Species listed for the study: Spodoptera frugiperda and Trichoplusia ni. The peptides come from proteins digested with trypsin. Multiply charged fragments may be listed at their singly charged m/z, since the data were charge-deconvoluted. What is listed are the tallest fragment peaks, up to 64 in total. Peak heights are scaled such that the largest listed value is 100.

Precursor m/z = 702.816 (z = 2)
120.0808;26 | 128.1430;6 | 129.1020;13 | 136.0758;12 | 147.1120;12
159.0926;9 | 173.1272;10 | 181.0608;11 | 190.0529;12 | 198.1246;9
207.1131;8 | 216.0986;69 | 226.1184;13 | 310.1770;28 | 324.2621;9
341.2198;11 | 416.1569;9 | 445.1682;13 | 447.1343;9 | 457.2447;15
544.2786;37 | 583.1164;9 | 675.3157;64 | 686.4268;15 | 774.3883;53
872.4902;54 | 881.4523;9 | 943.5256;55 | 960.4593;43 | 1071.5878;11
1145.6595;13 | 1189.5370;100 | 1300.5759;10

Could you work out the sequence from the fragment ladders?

For precursor m/z 702.816 and charge 2+: neutral mass 1403.617 Da.

y ions, from the C-terminus, starting at water plus a proton (19.018):
y1 147.1120: +128.0942 = K
y2 310.1770: +163.0650 = Y
y3 457.2447: +147.0677 = F
y4 544.2786: +87.0339 = S
y5 675.3157: +131.0371 = M
y6 774.3883: +99.0726 = V
y7 960.4593: +186.0710 = W
y9 1189.5370: +229.0777 = a gap consistent with D + N
Going from the last y ion to the whole peptide (MH+): 215.09 = a gap consistent with N + T, or Q + S

The b-ion series, read from the N-terminus, with a start of 1.007 (one proton):
b2 216.0986: +215.0913 = a gap consistent with N + T, or Q + S
b4 445.1682: +229.0696 = a gap consistent with D + N

Combined: {215.0913}{229.0696}WVMSFYK. These steps give only the mass of each gap.

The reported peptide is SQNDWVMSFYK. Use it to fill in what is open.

215.0913 = SQ (calculated 215.091)
229.0696 = ND (calculated 229.070)
The peptide's calculated mass is 1403.618 Da.

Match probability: 0.99
Identified fragments:
| m/z | ion |
|---|---|
| 120.0808 | imm. F |
| 129.1020 | y1-H2O |
| 136.0758 | imm. Y |
| 147.1120 | y1 |
| 159.0926 | imm. W |
| 216.0986 | b2 |
| 310.1770 | y2 |
| 416.1569 | internal NDW |
| 445.1682 | b4 |
| 457.2447 | y3 |
| 544.2786 | y4 |
| 675.3157 | y5 |
| 774.3883 | y6 |
| 960.4593 | y7 |
| 1189.5370 | y9 |
| 1300.5759 | y10-NH3 |